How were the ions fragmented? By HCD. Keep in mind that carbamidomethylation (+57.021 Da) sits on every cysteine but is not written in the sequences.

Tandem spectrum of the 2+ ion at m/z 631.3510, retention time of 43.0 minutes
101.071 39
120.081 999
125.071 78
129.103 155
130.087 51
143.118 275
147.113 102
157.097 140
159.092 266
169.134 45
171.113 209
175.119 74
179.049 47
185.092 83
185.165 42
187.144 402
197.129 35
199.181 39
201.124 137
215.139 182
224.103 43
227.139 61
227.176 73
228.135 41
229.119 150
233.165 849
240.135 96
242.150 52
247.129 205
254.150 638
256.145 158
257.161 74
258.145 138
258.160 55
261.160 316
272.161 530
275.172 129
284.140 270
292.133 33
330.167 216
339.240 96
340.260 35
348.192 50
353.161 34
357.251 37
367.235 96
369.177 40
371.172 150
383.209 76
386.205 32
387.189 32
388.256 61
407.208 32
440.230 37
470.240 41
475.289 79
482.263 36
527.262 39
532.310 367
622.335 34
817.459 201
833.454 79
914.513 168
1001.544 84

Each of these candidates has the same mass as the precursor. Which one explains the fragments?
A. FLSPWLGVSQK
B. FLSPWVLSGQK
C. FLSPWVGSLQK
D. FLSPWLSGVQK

C, i.e. FLSPWVGSLQK. Counting the matched b and y ions gives 7 for A, 8 for B, 10 for C and 7 for D.

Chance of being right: 0.99
Fragment assignments: 101.071: Q immonium, 120.081: F immonium, 129.103: y1-H2O, 130.087: y1-NH3, 147.113: y1, 157.097: internal-VG, 159.092: W immonium, 185.092: internal-SP, 201.124: internal-LS, 233.165: a2, 242.150: internal-LQ, 256.145: internal-PW-CO, 257.161: y2-H2O, 258.145: y2-NH3, 261.160: b2, 275.172: y2, 284.140: internal-PW, 348.192: b3, 353.161: internal-SPW-H2O, 371.172: internal-SPW, 383.209: internal-PWV, 386.205: internal-GSLQ, 388.256: y3, 440.230: internal-PWVG, 470.240: internal-SPWV, 475.289: y4, 527.262: internal-PWVGS, 532.310: y5, 817.459: y7, 914.513: y8, 1001.544: y9